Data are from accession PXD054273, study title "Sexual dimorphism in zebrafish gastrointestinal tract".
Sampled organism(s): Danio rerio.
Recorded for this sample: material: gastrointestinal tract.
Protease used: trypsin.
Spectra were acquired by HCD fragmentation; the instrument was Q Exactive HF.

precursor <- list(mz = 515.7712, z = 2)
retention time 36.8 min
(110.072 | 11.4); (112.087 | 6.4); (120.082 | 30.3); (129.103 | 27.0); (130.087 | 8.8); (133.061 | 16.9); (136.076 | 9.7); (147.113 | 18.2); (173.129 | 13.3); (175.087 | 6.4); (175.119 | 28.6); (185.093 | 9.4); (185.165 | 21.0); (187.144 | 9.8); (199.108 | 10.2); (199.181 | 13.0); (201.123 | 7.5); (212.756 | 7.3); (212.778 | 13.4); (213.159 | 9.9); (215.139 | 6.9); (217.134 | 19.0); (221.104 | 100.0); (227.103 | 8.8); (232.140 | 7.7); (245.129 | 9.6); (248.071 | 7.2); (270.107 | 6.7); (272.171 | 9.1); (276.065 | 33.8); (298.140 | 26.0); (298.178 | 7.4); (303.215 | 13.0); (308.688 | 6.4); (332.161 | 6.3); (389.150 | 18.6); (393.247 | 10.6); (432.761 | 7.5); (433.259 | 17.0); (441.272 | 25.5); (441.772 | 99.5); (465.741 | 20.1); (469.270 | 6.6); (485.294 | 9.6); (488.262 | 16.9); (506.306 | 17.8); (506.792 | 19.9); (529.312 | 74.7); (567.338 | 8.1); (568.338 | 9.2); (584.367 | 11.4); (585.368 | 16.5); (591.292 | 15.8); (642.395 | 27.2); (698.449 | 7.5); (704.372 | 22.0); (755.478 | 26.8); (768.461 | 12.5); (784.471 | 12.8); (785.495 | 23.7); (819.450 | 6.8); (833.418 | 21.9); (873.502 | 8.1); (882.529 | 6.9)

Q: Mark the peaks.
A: 175.119 is y1, 529.312 is y5, 642.395 is y6, 755.478 is y7, 276.065 is b2, 389.150 is b3, 248.071 is a2, 112.087 is R-NH3 immonium

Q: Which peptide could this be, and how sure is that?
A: DC[+57.0215]LLPTGVR
Estimated probability: 98%
Alternatives: none

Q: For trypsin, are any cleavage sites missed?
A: No missed cleavages.

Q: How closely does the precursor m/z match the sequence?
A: The m/z calculates to 515.7711, so the error is +0.1 ppm.

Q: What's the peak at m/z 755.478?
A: m/z 755.478 = y7; the last 7 residues (LLPTGVR), charge 1+.